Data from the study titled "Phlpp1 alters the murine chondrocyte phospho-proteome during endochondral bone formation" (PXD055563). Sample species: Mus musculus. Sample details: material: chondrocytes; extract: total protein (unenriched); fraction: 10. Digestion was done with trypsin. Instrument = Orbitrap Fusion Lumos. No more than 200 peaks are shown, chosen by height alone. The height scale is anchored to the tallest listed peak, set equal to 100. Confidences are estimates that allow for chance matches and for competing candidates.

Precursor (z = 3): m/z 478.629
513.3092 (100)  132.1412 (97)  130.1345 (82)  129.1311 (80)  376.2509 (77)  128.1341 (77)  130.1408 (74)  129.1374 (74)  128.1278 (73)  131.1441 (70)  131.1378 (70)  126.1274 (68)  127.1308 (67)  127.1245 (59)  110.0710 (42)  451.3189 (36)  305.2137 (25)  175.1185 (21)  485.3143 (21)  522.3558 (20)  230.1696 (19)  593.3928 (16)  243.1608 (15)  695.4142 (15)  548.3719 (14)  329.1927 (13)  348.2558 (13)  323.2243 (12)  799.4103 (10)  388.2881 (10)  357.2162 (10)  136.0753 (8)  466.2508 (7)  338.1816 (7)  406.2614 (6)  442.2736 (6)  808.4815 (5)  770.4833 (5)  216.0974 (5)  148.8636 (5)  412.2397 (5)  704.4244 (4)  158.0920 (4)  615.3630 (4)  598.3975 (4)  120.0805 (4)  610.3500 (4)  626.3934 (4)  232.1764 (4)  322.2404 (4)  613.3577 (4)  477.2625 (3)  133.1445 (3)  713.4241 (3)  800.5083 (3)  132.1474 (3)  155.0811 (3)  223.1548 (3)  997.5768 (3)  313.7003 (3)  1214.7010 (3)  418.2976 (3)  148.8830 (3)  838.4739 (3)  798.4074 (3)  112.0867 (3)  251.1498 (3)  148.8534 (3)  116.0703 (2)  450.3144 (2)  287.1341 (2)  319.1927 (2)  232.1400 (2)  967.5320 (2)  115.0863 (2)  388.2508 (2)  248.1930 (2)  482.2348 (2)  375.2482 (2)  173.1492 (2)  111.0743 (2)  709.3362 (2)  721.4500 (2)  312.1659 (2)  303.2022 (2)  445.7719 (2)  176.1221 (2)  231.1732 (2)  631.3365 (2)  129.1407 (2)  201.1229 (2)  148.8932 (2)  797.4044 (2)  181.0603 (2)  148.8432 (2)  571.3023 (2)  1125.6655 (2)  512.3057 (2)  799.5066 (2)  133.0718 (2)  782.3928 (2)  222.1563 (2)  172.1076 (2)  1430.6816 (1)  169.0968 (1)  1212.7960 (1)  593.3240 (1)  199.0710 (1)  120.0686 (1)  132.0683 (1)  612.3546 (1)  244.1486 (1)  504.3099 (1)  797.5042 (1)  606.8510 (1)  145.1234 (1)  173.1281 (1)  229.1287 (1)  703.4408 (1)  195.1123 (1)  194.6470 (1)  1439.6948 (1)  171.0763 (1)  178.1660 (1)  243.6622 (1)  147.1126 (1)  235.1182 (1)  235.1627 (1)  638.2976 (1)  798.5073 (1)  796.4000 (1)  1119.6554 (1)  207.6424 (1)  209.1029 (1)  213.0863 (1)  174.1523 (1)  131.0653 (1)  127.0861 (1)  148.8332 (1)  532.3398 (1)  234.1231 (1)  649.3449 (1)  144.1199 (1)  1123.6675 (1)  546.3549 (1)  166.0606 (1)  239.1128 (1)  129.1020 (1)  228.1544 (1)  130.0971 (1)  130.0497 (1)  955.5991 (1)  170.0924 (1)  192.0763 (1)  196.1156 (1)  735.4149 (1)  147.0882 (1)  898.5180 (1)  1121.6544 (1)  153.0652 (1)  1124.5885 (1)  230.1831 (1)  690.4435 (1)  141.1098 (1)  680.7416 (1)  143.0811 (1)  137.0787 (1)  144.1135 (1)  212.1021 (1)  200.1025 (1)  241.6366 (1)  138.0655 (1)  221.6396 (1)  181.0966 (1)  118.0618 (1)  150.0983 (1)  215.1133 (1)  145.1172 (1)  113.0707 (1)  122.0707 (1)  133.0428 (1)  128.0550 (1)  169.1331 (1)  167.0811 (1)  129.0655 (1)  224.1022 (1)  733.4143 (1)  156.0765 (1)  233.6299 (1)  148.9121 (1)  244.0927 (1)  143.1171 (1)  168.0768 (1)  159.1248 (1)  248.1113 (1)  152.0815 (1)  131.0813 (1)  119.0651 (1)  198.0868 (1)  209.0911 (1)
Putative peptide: [TMTpro]-AHISQAAK[TMTpro]
Assignment confidence: 0.99
Molecular formula: C51[13C]14H110N14[15N]4O17
Explained intensity: 79%
Bonds covered: 7 of 7
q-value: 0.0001
Protein: Exosome complex component 10 (Exosc10, P56960)
Residues: 703-710
Order not shown by the fragments: none
Identified fragments: Imm-H at 110.0710, Imm-H M+1 at 111.0743, int(AA-CO) at 115.0863, reporter ion at 126.1274, reporter ion at 127.1245, reporter ion at 127.1308, reporter ion at 128.1278, reporter ion at 128.1341, reporter ion at 129.1311, reporter ion at 129.1374, reporter ion at 129.1407, reporter ion at 130.1345, reporter ion at 130.1408, reporter ion at 131.1378, reporter ion at 131.1441, reporter ion at 132.1412, reporter ion at 132.1474, reporter ion at 133.1445, int(AA) at 143.0811, int(QA-CO) at 172.1076, int(IS-CO) at 173.1281, int(SQ-H2O) at 198.0868, int(QA) at 200.1025, int(IS) at 201.1229, int(SQ) at 216.0974, int(HI-CO) at 223.1548, int(HI) at 251.1498, int(SQA) at 287.1341, tag ion at 305.2137, b3^2 at 313.7003, int(HIS) at 338.1816, a1 at 348.2558, b4^2 at 357.2162, b1 at 376.2509, b5-H2O^2 at 412.2397, y1 at 451.3189, a2 at 485.3143, b2 at 513.3092, y2 at 522.3558, y3 at 593.3928, a3 at 598.3975, b3 at 626.3934, b4-H2O at 695.4142, y4-H2O at 703.4408, y4-NH3 at 704.4244, b4 at 713.4241, y4 at 721.4500, y5 at 808.4815